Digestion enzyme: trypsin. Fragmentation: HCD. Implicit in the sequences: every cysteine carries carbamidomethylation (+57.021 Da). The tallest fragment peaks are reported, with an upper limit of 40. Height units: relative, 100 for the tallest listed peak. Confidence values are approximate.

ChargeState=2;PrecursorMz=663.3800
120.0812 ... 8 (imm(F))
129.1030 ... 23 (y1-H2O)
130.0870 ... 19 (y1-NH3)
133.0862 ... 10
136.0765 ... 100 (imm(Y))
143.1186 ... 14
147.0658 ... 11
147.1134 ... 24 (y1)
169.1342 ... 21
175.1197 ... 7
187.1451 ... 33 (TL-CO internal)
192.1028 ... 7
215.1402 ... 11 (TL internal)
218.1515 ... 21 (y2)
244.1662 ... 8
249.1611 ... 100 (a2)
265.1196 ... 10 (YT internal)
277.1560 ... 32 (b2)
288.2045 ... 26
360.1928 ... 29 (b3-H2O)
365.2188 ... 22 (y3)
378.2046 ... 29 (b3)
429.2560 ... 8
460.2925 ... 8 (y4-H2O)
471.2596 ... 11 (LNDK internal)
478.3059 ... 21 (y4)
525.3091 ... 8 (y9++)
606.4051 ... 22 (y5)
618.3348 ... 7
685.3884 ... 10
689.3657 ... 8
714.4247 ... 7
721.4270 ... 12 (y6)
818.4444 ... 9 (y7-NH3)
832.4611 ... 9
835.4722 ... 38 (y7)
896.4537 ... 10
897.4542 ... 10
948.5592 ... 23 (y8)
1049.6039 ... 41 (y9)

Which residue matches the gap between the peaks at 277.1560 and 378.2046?
Here the gap is 101.0486, a match for threonine (T) with its residue mass of 101.0477.

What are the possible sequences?
1. LYTLNDKLFAK, confident

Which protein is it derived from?
Popeye domain-containing protein 2 (POPDC2, Q9HBU9), residues 245 to 255.

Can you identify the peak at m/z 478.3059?
m/z 478.3059 = y4; the last 4 residues (LFAK), charge 1+.

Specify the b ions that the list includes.
b2 and b3.

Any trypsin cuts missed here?
1; cleavage was missed after K7.